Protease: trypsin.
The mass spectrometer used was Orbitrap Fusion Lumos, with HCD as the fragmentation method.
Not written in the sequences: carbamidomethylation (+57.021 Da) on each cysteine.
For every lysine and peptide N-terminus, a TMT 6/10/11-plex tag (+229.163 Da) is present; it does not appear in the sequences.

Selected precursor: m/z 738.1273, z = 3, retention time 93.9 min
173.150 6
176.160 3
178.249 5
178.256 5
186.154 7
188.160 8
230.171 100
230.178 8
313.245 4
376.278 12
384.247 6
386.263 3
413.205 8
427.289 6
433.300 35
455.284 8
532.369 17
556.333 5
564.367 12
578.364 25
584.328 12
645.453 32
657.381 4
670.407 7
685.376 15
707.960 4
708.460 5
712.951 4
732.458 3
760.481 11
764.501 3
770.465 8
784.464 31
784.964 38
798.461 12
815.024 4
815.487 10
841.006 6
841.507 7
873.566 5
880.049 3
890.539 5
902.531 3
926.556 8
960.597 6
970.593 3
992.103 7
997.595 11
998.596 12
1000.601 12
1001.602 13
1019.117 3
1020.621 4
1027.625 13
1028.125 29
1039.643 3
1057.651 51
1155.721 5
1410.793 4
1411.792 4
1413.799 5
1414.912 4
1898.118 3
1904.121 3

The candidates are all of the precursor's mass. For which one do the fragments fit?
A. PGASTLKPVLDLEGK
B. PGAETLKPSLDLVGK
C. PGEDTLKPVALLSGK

PGAETLKPSLDLVGK, candidate B.

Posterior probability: 99%
Assigned peaks: whole tag = 230.171; y1 = 376.278; b2 = 384.247; int(PSLD) = 413.205; a3 = 427.289; y2 = 433.300; b3 = 455.284; y3 = 532.369; a4 = 556.333; b7++ = 578.364; b4 = 584.328; y4 = 645.453; a5 = 657.381; b9++ = 670.407; b5 = 685.376; y9++ = 707.960; y9++ M+1 = 708.460; precursor-NH3+++ = 732.458; y5 = 760.481; y10++ = 764.501; a6 = 770.465; b11++ = 784.464; b11++ M+1 = 784.964; b6 = 798.461; y11++ = 815.024; b12++ = 841.006; b12++ M+1 = 841.507; y6 = 873.566; b13++ = 890.539; y7 = 960.597; y8-H2O = 1039.643; y8 = 1057.651; b7 = 1155.721; y9 = 1414.912